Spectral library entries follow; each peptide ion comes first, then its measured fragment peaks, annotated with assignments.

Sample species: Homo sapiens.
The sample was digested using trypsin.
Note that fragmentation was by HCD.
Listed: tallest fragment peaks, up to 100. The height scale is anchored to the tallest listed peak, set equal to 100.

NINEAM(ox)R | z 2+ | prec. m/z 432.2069
141.1029	6	?
155.1185	12	?
175.1199	5	y1
183.1137	15	?
200.1403	100	a2
201.1247	1	?
208.9542	12	?
210.9513	15	?
211.1086	3	b2-NH3
212.9483	2	?
228.1353	18	b2
244.0940	2	int(NE)
308.1259	2	?
318.9243	2	?
320.9210	7	?
322.1563	2	y2
322.9172	4	?
329.1943	5	y3-CH4SO
342.1809	1	b3
361.0294	2	?
393.1929	8	y3
458.2379	5	y4-CH4SO
522.2372	10	y4
545.2613	2	?
555.2531	4	?
572.2812	50	y5-CH4SO
619.2509	6	y5-NH3
636.2800	69	y5
647.2573	1	?
695.3436	3	?
742.3259	2	?
759.3489	17	?
Match confidence: 99%